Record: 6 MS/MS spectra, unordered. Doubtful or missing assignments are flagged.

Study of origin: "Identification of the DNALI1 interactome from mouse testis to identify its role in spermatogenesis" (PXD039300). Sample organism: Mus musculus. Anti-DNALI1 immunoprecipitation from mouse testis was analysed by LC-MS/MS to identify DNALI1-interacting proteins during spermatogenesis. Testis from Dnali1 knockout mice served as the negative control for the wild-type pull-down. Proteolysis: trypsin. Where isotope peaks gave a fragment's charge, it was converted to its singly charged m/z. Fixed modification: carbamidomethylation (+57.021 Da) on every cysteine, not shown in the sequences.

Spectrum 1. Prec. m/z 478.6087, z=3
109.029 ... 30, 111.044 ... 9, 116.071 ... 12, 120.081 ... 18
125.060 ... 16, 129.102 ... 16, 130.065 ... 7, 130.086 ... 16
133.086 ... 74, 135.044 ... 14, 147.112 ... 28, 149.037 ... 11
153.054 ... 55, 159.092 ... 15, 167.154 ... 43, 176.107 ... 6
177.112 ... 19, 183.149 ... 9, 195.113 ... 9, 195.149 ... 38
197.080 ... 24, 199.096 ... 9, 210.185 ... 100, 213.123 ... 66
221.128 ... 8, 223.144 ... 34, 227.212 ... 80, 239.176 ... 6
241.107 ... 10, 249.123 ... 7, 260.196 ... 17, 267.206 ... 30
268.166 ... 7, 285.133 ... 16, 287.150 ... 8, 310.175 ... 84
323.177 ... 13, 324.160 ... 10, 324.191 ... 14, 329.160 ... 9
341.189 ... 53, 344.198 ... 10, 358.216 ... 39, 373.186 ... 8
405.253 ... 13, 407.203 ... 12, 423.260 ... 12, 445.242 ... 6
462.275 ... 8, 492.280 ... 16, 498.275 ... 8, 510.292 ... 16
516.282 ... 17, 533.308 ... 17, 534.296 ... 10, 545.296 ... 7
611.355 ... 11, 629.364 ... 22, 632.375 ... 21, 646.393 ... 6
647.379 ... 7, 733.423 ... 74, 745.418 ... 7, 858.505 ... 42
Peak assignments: y1 at 147.11 | y6-NH3 at 629.36 | y2 at 260.20 | y1-NH3 at 130.09 | y1-H2O at 129.10 | y4 at 462.28 | b5 at 545.30 | y4-NH3 at 445.24 | y6 at 646.39
Matches:
1. KITDSLEALAMIK isolated at M+1 (75%)

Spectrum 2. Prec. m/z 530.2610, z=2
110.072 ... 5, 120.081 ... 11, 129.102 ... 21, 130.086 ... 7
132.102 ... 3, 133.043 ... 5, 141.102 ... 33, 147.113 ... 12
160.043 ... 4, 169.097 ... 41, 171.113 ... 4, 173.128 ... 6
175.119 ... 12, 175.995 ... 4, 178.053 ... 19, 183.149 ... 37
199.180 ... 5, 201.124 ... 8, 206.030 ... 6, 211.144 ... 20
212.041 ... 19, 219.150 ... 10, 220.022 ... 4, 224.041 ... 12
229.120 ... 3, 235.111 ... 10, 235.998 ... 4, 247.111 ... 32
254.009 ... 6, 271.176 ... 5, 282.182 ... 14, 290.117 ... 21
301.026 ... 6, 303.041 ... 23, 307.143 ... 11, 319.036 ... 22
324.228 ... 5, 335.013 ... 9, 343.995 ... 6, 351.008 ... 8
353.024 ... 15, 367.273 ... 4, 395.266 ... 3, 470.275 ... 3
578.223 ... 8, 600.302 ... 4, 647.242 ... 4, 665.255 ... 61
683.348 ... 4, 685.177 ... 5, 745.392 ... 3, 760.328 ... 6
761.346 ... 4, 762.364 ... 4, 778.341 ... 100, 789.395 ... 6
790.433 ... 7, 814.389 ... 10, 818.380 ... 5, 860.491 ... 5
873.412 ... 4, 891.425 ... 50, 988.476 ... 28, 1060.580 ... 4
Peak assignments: y7 at 778.34 | y6 at 665.26 | y8 at 891.43 | b2 at 169.10 | internal-PI-CO at 183.15 | a2 at 141.10 | y9 at 988.48 | y1-H2O at 129.10 | y2-NH3 at 290.12 | internal-PI at 211.14 | b3 at 282.18 | y1 at 147.11 | y2 at 307.14 | y5 at 578.22 | internal-LS at 201.12 | y1-NH3 at 130.09 | y7-H2O at 760.33 | internal-LS-CO at 173.13 | internal-PIL at 324.23 | imm C(cam) at 133.04 | y6-H2O at 647.24 | y8-H2O at 873.41 | a4 at 367.27 | b4 at 395.27
Matches:
1. APILSD(-18.01)SSCK (45%)
2. APILSDS(-18.01)SCK (20%)
3. APILSDSS(-18.01)CK (20%)

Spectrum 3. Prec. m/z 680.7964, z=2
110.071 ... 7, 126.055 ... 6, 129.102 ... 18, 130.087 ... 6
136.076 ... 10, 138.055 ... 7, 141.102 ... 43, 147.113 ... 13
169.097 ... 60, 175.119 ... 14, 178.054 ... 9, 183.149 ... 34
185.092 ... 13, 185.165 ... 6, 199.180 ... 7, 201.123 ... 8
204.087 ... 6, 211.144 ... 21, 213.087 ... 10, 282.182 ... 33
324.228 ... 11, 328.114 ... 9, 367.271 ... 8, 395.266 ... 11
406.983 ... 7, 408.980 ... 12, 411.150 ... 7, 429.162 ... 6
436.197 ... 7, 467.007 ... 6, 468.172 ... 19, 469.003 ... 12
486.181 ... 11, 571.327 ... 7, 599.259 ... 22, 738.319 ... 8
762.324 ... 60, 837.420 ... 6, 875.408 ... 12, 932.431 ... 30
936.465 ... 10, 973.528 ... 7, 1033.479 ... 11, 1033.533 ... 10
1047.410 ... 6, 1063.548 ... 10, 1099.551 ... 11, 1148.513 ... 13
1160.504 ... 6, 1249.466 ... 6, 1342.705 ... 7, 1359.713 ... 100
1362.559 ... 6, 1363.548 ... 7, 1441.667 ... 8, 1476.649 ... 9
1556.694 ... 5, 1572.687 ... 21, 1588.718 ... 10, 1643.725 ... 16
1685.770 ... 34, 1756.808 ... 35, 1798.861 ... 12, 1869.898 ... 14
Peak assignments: b7 at 762.32 | b6 at 599.26 | b5-H2O at 468.17 | y1 at 175.12 | y6 at 875.41 | b5 at 486.18 | imm Y at 136.08 | y3 at 436.20
Matches:
1. SEDT(-18.01)ALYYCTR (30%)
2. SED(-18.01)TALYYCTR (30%)
3. SE(-18.01)DTALYYCTR (15%)
4. S(-18.01)EDTALYYCTR (15%)

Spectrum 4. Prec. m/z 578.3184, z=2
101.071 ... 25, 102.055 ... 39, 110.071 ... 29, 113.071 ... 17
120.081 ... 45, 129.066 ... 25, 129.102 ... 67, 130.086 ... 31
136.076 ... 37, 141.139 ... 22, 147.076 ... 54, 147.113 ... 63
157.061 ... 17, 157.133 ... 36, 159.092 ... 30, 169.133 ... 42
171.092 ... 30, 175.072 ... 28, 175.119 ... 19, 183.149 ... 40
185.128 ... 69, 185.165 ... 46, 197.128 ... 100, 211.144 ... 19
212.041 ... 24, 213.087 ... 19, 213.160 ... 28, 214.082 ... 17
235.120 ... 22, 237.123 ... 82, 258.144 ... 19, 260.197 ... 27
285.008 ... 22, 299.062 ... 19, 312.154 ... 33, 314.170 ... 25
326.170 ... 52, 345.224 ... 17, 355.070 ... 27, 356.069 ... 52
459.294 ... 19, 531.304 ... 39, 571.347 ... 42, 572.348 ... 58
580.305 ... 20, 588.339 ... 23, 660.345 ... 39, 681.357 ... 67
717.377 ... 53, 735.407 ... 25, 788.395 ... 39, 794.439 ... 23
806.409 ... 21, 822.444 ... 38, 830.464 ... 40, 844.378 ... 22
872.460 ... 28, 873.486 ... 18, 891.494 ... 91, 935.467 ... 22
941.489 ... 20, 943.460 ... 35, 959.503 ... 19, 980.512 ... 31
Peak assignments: b2 at 197.13 | y1-H2O at 129.10 | y1 at 147.11 | y6 at 717.38 | b3 at 326.17 | a2 at 169.13 | y7 at 830.46 | imm E at 102.06 | y1-NH3 at 130.09 | imm Q at 101.07 | internal-EAL at 314.17 | y5 at 588.34 | y8-H2O at 941.49 | y8 at 959.50 | y2-NH3 at 258.14 | y4 at 459.29
Matches:
1. LT(-18.01)ELEEALQK (85%)

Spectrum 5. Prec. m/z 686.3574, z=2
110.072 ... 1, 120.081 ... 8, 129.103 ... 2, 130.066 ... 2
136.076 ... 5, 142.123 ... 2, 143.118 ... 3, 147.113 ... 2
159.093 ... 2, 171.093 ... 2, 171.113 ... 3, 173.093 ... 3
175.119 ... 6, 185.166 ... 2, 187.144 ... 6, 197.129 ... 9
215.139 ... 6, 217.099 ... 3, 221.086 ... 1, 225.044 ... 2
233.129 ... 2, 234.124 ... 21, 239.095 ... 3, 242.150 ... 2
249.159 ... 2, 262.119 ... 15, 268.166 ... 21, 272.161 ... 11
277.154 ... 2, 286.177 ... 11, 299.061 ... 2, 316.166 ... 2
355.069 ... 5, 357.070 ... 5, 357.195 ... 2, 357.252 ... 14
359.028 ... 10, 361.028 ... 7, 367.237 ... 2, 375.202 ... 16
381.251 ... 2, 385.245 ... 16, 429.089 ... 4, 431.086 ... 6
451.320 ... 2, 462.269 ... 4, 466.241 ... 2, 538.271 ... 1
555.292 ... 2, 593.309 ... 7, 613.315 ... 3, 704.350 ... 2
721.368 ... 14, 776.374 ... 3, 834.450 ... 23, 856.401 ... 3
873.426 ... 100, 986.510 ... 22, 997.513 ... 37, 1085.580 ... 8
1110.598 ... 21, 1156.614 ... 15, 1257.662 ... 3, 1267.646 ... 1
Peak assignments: y8 at 997.51 | y7 at 834.45 | a2 at 234.12 | y9 at 1110.60 | b3 at 375.20 | b2 at 262.12 | y6 at 721.37 | imm F at 120.08 | y5 at 593.31 | y1 at 175.12 | imm Y at 136.08 | y4 at 462.27 | y10 at 1257.66 | b3-H2O at 357.20 | b4 at 538.27
Matches:
1. NFIYLQMSSLR (65%)
2. NIFYLQMSSLR (10%)

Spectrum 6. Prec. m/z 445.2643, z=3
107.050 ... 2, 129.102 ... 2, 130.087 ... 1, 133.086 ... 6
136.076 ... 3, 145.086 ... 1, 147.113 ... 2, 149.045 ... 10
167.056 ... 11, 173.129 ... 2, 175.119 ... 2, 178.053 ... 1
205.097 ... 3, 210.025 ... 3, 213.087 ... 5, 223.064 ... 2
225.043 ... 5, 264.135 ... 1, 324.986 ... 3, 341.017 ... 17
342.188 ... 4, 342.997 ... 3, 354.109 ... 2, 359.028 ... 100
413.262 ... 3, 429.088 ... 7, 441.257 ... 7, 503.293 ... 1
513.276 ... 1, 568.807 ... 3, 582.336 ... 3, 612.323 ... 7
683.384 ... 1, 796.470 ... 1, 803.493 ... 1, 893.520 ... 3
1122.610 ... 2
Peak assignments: b4 at 441.26 | b3 at 342.19 | y8 at 893.52 | y5-H2O at 582.34 | a4 at 413.26 | y1 at 175.12 | y4 at 503.29 | y2++ at 145.09 | y7 at 796.47 | y6 at 683.38
Matches:
1. RNAVPIT(-18.01)PTLNR (35%)